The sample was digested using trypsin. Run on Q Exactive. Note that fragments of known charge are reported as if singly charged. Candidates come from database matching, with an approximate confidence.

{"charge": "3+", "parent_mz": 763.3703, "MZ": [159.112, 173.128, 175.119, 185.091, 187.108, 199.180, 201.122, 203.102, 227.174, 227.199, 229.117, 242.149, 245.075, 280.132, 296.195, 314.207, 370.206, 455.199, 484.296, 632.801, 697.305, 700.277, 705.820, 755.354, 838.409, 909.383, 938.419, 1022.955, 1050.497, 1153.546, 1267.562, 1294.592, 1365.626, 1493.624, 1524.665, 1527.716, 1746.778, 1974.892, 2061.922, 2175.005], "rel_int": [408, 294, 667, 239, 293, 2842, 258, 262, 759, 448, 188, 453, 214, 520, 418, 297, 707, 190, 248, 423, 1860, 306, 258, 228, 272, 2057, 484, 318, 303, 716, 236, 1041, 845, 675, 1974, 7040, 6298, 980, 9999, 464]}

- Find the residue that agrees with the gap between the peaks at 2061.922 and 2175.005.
  Observed 113.083, residue mass 113.084, matched to leucine or isoleucine (L/I).

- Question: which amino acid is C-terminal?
  Residue: arginine (R).

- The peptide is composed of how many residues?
  The peptide has 19 residues.

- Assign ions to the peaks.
  internal SV-CO: 159.112
internal IS-CO: 173.128
y1: 175.119
internal SV: 187.108
a2: 199.180
internal IS: 201.122
b2: 227.174
internal VE: 229.117
b3-H2O: 296.195
b3: 314.207
y7(2+): 455.199
y5: 697.305
y7: 909.383
y15(2+): 938.419
y17-NH3(2+): 1022.955
y12: 1493.624
y14: 1746.778
y16: 1974.892
y17: 2061.922
y18: 2175.005

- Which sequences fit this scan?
  LISVEPRPEQTEPDFQC(+57.02)SR 0.99

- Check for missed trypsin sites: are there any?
  None.